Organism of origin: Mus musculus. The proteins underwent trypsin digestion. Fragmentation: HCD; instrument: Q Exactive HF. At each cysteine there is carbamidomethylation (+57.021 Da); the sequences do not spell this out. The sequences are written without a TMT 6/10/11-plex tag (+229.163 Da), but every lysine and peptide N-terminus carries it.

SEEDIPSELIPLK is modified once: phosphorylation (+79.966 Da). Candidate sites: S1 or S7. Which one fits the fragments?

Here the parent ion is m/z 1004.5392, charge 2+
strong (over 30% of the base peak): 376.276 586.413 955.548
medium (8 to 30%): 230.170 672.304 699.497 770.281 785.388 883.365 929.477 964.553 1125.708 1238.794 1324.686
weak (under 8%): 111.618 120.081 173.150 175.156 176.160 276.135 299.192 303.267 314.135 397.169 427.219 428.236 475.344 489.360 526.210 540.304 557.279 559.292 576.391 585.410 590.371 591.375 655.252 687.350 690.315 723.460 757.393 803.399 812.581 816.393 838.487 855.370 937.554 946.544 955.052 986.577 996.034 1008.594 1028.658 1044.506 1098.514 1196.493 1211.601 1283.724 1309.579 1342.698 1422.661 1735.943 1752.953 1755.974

Modification at S1 explains b4 at 770.281, b5 at 883.365 and y8 at 1125.708; modification at S7 does not. S1 is the modified position, so the peptide reads S[Phospho]EEDIPSELIPLK.

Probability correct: 99%
Peak annotations: cleaved tag (230.170); internal-PSE (314.135); y1 (376.276); b1 (397.169); internal-IPSE (427.219); b2-H3PO4 (428.236); y2 (489.360); b2 (526.210); internal-PSELI (540.304); b3-H3PO4 (557.279); y3 (586.413); b3 (655.252); b4-H3PO4 (672.304); y4 (699.497); b4 (770.281); b5-H3PO4 (785.388); y5 (812.581); a5 (855.370); b5 (883.365); parent-H3PO4++ (955.548); y7 (1028.658); b8-H3PO4 (1098.514); y8 (1125.708); b8 (1196.493); b9-H3PO4 (1211.601); y9 (1238.794); b9 (1309.579); b10-H3PO4 (1324.686); b10 (1422.661)